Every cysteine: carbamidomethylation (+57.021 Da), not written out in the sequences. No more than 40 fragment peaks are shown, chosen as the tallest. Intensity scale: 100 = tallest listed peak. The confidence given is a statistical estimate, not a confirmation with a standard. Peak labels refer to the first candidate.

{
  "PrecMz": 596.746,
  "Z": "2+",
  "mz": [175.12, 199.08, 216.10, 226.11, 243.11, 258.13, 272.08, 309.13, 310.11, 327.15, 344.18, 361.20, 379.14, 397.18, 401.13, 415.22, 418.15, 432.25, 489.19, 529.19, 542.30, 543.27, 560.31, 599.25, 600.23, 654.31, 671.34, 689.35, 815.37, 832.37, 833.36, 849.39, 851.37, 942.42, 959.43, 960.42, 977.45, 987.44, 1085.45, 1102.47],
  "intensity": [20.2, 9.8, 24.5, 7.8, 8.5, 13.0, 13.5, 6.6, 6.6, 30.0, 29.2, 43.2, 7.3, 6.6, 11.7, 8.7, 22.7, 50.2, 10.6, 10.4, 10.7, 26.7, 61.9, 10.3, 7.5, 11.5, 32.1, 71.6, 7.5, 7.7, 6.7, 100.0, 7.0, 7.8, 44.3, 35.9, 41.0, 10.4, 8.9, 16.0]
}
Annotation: 175.12: y_1, 361.20: y_2, 432.25: y_3, 560.31: y_4, 689.35: y_5, 849.39: y_6, 977.45: y_7, 489.19: y_7(2+), 216.10: b_2, 344.18: b_3, 415.22: y_3-NH3, 542.30: y_4-H2O, 543.27: y_4-NH3, 199.08: b_2-NH3, 327.15: b_3-NH3, 815.37: b_7-NH3
Rank 1: TNQCEQAWR (near certain, 99%)
PTMs: only the fixed ones
Molecular formula: C48H73N17O17S
Matched intensity: 63%
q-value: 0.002
Source protein: Alcohol dehydrogenase 1-like (LOC115566408, A0A671WYC0)
Position in protein: 140-148
Protein's organism: Sparus aurata
Stretches of unproven order: T1-N2

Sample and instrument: Taxonomy: Sparus aurata. Sample details: material: liver (pool of three fish); time: t1 (end of 4-week cooling to 11 °C); medium: experimental feed formulation; setting: recirculating aquaculture system tanks; extract: urea/thiourea/CHAPS protein extract, filter-aided tryptic digest. Proteolysis was carried out with trypsin. Measurements were performed with Q-Tof Ultima as the instrument. MS2 resolution: low (0.5 m/z tolerance).